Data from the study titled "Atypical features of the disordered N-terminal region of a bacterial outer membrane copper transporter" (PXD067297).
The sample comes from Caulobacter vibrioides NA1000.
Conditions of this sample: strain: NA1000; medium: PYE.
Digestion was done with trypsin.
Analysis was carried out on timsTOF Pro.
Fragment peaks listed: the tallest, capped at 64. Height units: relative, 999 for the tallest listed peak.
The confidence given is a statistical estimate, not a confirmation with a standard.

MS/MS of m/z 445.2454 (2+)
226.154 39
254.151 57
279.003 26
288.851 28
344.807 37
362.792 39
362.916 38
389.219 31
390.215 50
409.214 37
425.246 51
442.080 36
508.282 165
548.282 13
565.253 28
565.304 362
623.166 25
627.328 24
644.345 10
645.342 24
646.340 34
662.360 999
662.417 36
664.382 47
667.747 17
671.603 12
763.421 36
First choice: QVPGVYAR
How sure: 99%
PTMs: none
Theoretical neutral mass: 888.4818 Da
Error: -6.2 ppm
Cleavages seen: 5 of 7
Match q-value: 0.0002
Protein: TonB-dependent receptor (CCNA_00138, A0A0H3C625)
Protein positions: 87-94
Observed mass: 888.476 Da
Stretches of unproven order: Q1-V2, A7-R8
Fragment ions: y3 (409.214), y4 (508.282), y5-NH3 (548.282), y5 (565.304), b6 (644.345), y6-NH3 (645.342), y6 (662.360)